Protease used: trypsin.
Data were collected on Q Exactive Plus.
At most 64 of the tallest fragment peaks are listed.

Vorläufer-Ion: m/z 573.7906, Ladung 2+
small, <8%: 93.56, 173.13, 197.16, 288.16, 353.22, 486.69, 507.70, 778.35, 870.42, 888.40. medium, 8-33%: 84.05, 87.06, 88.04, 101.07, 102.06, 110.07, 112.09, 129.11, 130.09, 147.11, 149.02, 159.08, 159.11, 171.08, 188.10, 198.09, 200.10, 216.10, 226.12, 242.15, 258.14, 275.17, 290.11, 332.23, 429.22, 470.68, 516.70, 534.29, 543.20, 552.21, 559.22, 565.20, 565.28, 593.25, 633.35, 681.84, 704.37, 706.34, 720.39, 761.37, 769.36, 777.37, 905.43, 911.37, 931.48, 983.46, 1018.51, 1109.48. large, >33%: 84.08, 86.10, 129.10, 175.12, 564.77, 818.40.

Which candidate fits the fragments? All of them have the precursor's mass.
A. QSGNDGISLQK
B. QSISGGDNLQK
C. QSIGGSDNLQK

(C)
Matched fragment ions of the b and y series: 6 for A, 6 for B and 8 for C.

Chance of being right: 99%
Explained peaks:
84.05 Imm-Q-NH3
84.08 Imm-K-NH3
86.10 Imm-L/I
87.06 Imm-N
88.04 Imm-D
101.07 a1
129.10 y1-H2O
130.09 y1-NH3
147.11 y1
188.10 a2
198.09 b2-H2O
216.10 b2
258.14 y2-NH3
275.17 y2
565.28 p-NH3++
704.37 y6
761.37 y7
818.40 y8
931.48 y9
983.46 b10-NH3
1018.51 y10